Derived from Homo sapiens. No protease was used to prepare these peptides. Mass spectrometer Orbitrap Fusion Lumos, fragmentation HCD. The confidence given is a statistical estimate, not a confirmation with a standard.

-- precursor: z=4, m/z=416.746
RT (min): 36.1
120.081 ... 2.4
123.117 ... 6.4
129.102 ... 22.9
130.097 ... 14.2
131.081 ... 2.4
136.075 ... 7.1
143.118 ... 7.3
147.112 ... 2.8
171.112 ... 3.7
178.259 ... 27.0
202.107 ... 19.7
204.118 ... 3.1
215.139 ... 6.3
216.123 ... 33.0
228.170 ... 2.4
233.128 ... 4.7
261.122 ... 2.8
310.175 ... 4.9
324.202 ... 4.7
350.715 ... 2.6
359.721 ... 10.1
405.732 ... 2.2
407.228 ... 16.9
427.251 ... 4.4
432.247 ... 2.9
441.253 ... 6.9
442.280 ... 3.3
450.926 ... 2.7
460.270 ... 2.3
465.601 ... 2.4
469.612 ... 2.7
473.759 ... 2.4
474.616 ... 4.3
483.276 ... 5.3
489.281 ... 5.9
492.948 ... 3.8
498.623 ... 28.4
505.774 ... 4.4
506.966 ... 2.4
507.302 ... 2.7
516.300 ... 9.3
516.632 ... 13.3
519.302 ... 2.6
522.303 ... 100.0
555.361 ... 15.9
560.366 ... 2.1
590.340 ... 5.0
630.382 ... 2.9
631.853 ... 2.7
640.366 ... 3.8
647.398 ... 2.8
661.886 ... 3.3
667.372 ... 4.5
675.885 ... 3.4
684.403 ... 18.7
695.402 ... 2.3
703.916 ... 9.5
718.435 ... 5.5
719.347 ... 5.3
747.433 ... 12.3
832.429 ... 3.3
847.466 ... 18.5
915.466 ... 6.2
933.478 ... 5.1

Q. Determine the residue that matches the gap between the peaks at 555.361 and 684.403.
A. The two peaks differ by 129.042; this matches glutamate (E), residue mass 129.043.

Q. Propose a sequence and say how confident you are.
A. {"VASFRKKYELRAPV": "very high"}

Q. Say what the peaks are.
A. 215.139 -> y2 | 442.280 -> y4 | 555.361 -> y5 | 684.403 -> y6 | 847.466 -> y7 | 630.382 -> y10++ | 703.916 -> y11++ | 469.612 -> y11+++ | 747.433 -> y12++ | 498.623 -> y12+++ | 522.303 -> y13+++ | 171.112 -> b2 | 460.270 -> b11+++ | 516.300 -> b13+++ | 667.372 -> y6-NH3 | 695.402 -> y11-NH3++ | 143.118 -> a2 | 519.302 -> int. SFRK | 560.366 -> int. FRKK | 120.081 -> F immonium | 136.075 -> Y immonium | 516.632 -> b13+++ 13C

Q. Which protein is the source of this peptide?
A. Phosphatidylethanolamine-binding protein 1 (PEBP1, P30086), residues 151 to 164.

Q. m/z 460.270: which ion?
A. m/z 460.270 represents b11+++, namely the first 11 residues (VASFRKKYELR), charge 3+.

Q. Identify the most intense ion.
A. m/z 522.303 is due to y13+++, that is, the last 13 residues (ASFRKKYELRAPV), charge 3+.

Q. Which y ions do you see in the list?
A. y2, y4, y5, y6, y7, y10, y11, y12 and y13.